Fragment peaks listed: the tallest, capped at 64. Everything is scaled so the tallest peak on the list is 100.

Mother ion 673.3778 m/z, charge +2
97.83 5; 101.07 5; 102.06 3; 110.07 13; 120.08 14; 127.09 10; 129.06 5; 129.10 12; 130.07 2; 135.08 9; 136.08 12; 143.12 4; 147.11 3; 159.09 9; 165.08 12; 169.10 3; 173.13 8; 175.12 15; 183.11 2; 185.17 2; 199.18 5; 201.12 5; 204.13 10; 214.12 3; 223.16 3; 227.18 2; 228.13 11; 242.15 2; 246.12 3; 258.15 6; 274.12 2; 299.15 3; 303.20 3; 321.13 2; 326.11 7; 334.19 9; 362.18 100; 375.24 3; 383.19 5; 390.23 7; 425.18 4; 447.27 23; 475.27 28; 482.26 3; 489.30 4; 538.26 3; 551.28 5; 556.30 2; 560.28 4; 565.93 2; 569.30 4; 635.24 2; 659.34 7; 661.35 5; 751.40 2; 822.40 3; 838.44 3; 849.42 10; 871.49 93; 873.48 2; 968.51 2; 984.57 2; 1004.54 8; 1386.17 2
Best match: [-17.0265]-QLHIPLGDVSVGK
How sure: 0.99
Modified residues: cyclisation to pyroglutamate on the N-terminus; Calculated mass: 1344.7402 Da; Precursor error: +0.7 ppm; Protein: Ribose-phosphate pyrophosphokinase (prs, Q9HVC5); Protein positions: 22-34; Measured neutral mass: 1344.741 Da; Stretches of unproven order: Q1-H3, P5-L6, G7-D8
Matched peaks:
- imm(Q), 101.07
- imm(H), 110.07
- y(1)-H2O, 129.10
- y(1), 147.11
- y(2), 204.13
- y(3), 303.20
- a(3), 334.19
- b(3), 362.18
- internal PLGD, 383.19
- y(4), 390.23
- a(4), 447.27
- b(4), 475.27
- internal PLGDV, 482.26
- y(5), 489.30
- y(7), 661.35
- y(9), 871.49
- y(10), 984.57

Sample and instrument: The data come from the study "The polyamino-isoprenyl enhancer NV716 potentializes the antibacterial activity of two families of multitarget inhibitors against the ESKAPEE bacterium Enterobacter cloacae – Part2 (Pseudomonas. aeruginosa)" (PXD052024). The sample comes from Pseudomonas aeruginosa BWHPSA046. Target proteins of the cyclophostin/cyclipostin analog inhibitor probe CyC32yne were captured from a total lysate of Pseudomonas aeruginosa PAO1 by click-chemistry activity-based protein profiling. Probe-treated lysate was compared with a DMSO control lysate by label-free proteomics. Protein cleavage by trypsin. Which instrument? Q Exactive Plus. Multiply charged fragments may be listed at their singly charged m/z, since the data were charge-deconvoluted.